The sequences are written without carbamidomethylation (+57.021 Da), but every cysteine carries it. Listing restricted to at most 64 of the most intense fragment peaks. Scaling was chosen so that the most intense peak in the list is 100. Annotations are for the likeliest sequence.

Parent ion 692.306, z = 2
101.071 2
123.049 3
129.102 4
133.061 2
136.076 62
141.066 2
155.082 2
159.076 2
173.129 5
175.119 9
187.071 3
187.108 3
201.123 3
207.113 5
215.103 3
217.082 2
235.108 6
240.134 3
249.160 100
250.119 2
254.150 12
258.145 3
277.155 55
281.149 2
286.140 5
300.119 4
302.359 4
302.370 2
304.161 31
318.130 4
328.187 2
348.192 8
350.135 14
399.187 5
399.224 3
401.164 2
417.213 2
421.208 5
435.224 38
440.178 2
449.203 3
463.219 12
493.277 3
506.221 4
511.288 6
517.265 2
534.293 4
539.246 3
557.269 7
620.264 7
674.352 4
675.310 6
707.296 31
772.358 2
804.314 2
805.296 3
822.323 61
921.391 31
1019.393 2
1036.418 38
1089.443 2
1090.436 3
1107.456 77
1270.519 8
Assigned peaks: {"immonium Y": 136.08, "internal AD-CO": 159.08, "y1": 175.12, "internal AD": 187.07, "internal DV-CO": 187.11, "internal YA-CO": 207.11, "internal DV": 215.10, "internal YA": 235.11, "a2": 249.16, "b2": 277.16, "internal ADV": 286.14, "y2": 304.16, "b3": 348.19, "internal YAD": 350.14, "internal ADVD": 401.16, "a4": 435.22, "internal YADV": 449.20, "b4": 463.22, "y4": 506.22, "y5": 620.26, "y6": 707.30, "y7-H2O": 804.31, "y7-NH3": 805.30, "y7": 822.32, "y8": 921.39, "y9-NH3": 1019.39, "y9": 1036.42, "y10-H2O": 1089.44, "y10-NH3": 1090.44, "y10": 1107.46, "y11": 1270.52}
Hits:
  LYADVDSNSDER 0.99
Share of listed intensity explained: 85%; Bond coverage: 10 of 11; Source protein: Tol-Pal system protein TolQ (tolQ, A0A2S6ERX1); Protein positions: 71-82; Species: Legionella pneumophila; Neutral mass: 1382.597 Da

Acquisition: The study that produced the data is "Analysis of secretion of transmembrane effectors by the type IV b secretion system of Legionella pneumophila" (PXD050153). Species: Legionella pneumophila. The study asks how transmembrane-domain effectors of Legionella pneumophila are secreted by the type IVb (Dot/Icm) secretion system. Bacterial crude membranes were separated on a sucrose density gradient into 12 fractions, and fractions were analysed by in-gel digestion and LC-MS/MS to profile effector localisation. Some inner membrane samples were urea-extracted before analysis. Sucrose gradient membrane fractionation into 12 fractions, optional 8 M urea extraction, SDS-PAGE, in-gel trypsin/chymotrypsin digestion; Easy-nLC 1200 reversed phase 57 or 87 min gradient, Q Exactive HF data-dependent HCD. The proteins underwent trypsin digestion. Fragmented using HCD.